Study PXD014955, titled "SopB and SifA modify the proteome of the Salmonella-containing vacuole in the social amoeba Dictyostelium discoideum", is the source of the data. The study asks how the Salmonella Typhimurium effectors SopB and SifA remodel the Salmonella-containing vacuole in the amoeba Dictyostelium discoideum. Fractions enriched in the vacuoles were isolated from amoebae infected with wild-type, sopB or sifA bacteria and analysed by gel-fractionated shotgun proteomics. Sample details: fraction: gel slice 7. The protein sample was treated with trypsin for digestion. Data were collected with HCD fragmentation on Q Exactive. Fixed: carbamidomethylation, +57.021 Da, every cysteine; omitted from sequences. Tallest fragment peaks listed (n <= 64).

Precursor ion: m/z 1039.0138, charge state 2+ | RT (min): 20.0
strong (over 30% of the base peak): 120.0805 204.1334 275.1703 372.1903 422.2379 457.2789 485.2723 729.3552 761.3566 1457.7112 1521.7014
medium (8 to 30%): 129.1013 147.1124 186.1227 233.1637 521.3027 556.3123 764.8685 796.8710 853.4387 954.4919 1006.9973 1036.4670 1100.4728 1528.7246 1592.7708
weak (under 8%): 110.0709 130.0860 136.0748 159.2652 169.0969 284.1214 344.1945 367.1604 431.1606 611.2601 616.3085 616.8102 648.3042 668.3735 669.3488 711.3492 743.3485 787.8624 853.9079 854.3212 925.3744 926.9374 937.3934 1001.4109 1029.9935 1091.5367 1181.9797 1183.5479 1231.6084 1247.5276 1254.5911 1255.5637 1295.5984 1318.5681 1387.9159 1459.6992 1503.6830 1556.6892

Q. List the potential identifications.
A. (-17.03)-QLFIAPEGM(+15.99)HTGQFVFAGK, probability 99%

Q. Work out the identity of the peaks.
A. imm(F) 120.0805; a4+ 457.2789; b4+ 485.2723; b3+ 372.1903; y14++ 761.3566; y4+ 422.2379; y2+ 204.1334; y14-CH4SO++ 729.3552; y3+ 275.1703; y14-CH4SO+ 1457.7112; y14+ 1521.7014; y1-H2O+ 129.1013; b5+ 556.3123; y9+ 954.4919; y1+ 147.1124; y5+ 521.3027; y15++ 796.8710; y16++ 853.4387; a14+ 1528.7246; y2-H2O+ 186.1227; y15+ 1592.7708; y1-NH3+ 130.0860; y15-H2O++ 787.8624; y10+ 1091.5367; y12++ 648.3042; y12-CH4SO+ 1231.6084; int. PEG 284.1214; a3+ 344.1945; int. AP 169.0969; b14+ 1556.6892; y17++ 926.9374; y12+ 1295.5984; int. PEGM(+15.99) 431.1606; y6+ 668.3735; y12-CH4SO++ 616.3085; imm(H) 110.0709; y14-H2O+ 1503.6830; precursor-H2O++ 1029.9935